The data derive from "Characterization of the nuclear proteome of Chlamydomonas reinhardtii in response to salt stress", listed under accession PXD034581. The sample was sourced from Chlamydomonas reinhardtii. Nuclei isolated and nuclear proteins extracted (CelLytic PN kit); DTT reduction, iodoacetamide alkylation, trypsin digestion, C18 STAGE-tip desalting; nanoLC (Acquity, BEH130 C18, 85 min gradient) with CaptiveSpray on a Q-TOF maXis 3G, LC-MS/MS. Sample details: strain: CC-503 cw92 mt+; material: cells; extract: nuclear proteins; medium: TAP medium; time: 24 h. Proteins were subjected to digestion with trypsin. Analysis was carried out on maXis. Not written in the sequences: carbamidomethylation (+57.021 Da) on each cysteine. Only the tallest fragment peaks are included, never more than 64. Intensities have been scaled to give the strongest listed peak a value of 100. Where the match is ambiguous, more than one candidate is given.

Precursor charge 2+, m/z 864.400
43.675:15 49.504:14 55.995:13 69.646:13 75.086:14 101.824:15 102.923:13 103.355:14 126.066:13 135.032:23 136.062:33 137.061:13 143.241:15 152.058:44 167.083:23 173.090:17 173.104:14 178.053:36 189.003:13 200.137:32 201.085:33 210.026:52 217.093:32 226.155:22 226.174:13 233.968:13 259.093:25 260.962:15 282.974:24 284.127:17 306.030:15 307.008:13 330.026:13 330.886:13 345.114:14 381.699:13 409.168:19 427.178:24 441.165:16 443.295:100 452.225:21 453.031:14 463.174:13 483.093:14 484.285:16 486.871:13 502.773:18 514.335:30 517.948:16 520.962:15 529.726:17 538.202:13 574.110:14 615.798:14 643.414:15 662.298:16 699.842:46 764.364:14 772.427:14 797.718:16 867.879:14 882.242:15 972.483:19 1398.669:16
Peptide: AEEPAEEAEEEAPKAK
Confidence: high
Other candidates: none close
Modified residues: none | Formula: C72H114N18O31 | Theoretical neutral mass: 1726.7897 Da | Bond coverage: 8 of 15 | Source protein: Nop domain-containing protein (CHLRE_10g441400v5, A0A2K3DAI9) | Precursor neutral mass: 1726.785 Da | Residues whose order the peaks leave open: A1-E2, A8-E9, P13-K16
Peaks accounted for:
- 443.30: y4
- 699.84: y13++
- 201.09: b2
- 514.34: y5
- 427.18: b4
- 972.48: y9
- 409.17: b4-H2O
- 173.09: a2
- 1398.67: y13
- 764.36: y14++
- 615.80: y11++
- 772.43: y7